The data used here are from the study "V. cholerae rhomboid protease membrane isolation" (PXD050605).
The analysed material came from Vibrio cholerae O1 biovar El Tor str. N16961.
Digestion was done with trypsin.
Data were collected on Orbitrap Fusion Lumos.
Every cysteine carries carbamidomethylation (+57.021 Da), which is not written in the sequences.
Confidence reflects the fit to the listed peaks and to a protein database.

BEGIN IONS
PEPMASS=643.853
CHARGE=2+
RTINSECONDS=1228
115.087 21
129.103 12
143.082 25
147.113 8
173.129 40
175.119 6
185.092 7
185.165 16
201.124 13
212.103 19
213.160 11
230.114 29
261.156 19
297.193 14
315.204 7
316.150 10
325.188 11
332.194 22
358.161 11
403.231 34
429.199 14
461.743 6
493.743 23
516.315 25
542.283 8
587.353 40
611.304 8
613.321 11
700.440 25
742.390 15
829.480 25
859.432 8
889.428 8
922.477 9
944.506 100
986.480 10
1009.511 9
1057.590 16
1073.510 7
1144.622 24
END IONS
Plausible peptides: {"AASIDELALAANK": "99%"}
PTMs: none; Calculated monoisotopic mass: 1285.6878 Da; Explained intensity: 75%; Backbone bonds with an ion: 11 of 12; Taxon: Vibrio cholerae; Stretches of unproven order: none
Peak assignments: a2 (115.087), y1-H2O (129.103), b2 (143.082), y1 (147.113), internal-SI-CO (173.129), internal-SI (201.124), b3-H2O (212.103), b3 (230.114), y2 (261.156), internal-SID (316.150), b4-H2O (325.188), y3 (332.194), internal-IDE (358.161), y4 (403.231), internal-DELA (429.199), y5 (516.315), y6 (587.353), y7 (700.440), y8 (829.480), y9 (944.506), y10 (1057.590), y11 (1144.622)